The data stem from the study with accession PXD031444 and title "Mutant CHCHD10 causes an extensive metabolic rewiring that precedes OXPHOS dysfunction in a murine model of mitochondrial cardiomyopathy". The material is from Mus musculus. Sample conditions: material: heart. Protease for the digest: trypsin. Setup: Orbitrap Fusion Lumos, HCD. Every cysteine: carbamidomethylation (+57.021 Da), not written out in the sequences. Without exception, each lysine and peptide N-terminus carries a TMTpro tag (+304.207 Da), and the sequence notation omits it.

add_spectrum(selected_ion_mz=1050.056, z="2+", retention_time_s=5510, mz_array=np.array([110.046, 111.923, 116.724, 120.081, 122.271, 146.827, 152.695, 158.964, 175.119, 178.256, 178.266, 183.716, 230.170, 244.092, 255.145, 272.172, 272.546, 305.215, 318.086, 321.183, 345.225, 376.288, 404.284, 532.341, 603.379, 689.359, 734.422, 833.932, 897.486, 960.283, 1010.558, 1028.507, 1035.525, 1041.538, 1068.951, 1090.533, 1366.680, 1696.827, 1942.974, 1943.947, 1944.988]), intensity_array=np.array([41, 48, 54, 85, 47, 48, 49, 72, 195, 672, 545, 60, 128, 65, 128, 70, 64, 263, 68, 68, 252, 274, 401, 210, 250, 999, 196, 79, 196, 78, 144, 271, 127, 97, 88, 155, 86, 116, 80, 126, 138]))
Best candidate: VQAMYIWVDGTGEGLR
Confidence: very high
Lower-ranked matches: nothing close
Chemical formula: C88[13C]7H148N22[15N]2O27S
Theoretical neutral mass: 2098.0842 Da
Share of listed intensity explained: 50%
Precursor neutral mass: 2098.097 Da
Order not fixed by the main ion series: W7-D9, G10-E13, G14-L15
Fragment assignments: 175.119 y1, 244.092 GEG internal, 305.215 whole tag, 345.225 y3, 376.288 a1, 404.284 b1, 532.341 b2, 603.379 b3, 689.359 y7, 734.422 b4, 897.486 b5, 1010.558 b6, 1041.538 prec-NH3^2